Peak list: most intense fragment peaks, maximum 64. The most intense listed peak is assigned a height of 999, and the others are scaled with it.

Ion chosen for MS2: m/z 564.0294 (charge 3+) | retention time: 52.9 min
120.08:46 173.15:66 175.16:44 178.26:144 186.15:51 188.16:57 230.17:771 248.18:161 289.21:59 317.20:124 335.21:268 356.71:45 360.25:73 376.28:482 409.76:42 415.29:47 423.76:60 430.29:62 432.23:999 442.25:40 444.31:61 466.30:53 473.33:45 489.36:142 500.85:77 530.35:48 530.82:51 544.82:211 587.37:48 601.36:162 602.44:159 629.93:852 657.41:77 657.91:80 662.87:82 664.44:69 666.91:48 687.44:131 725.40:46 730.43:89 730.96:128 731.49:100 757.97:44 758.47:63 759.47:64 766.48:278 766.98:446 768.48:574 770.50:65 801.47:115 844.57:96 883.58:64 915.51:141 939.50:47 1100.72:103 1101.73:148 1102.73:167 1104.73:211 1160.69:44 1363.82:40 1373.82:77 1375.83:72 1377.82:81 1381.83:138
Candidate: [TMT6plex]-SN[Deamidated]GK[TMT6plex]IELIK[TMT6plex] 99%
PTMs: a TMT 6/10/11-plex tag on the N-terminus, deamidation on N2, a TMT 6/10/11-plex tag on K4 and a TMT 6/10/11-plex tag on K9 | Precursor mass error: +1.1 ppm | Matched intensity: 48% | Bond coverage: 7 of 8 | From protein: Eukaryotic translation initiation factor 3 subunit B (Eif3b, A0A3L7HQ14) | Residues: 583-591 | Species: Cricetulus griseus | Measured neutral mass: 1689.066 Da | Order not fixed by the main ion series: G3-K4
Identified fragments:
230.17: intact tag
289.21: a1
317.20: b1
376.28: y1
423.76: b4^2
432.23: b2
489.36: y2
544.82: b6^2
601.36: b7^2
602.44: y3
629.93: y7^2
657.41: internal GK[TMT6plex]IE
657.91: b8^2
687.44: y8^2
731.49: y4
844.57: y5

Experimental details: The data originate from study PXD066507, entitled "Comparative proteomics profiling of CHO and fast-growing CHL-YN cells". Organism: Cricetulus griseus. The sample: tmt channels: CHO-K1-IgG cells, CHL-YN-IgG cells, lung tissue (triplicates); fraction: 12. The enzyme used for digestion was trypsin. Fragmentation: HCD; instrument: Orbitrap Fusion Lumos.